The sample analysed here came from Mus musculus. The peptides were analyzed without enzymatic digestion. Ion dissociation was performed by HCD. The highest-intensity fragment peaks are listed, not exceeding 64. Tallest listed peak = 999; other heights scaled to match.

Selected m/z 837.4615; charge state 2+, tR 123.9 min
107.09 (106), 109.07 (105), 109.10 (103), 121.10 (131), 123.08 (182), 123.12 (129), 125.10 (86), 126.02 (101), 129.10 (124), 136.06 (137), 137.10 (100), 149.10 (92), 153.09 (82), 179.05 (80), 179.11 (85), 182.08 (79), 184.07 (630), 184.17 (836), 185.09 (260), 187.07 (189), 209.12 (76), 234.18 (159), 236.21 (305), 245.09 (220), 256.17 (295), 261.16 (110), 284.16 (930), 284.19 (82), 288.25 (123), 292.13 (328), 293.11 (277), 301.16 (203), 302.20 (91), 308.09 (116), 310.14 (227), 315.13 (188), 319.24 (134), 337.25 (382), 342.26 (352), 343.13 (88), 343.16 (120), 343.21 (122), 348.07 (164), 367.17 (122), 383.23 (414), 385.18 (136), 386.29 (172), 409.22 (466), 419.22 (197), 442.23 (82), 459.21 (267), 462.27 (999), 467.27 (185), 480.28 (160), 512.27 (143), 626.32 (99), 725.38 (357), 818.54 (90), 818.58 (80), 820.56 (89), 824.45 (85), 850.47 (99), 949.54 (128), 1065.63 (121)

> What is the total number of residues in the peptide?
The peptide has 15 residues.

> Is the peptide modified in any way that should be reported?
Yes, this peptide has acetylation on the N-terminus.

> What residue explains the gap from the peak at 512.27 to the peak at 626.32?
Gap: 114.05 | Match: asparagine (N) | Residue mass: 114.04

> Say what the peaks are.
| m/z | ion |
|---|---|
| 182.08 | y1 |
| 310.14 | y2 |
| 850.47 | y7 |
| 949.54 | y8 |
| 185.09 | b2 |
| 284.16 | b3 |
| 383.23 | b4 |
| 512.27 | b5 |
| 626.32 | b6 |
| 725.38 | b7 |
| 824.45 | b8 |
| 1065.63 | b10 |
| 292.13 | y2-H2O |
| 293.11 | y2-NH3 |
| 256.17 | a3 |
| 315.13 | int GEQ |
| 343.16 | int VEN |
| 442.23 | int VVEN |

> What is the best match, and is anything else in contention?
[Acetyl]-AAVVENVVKLLGEQY (99%)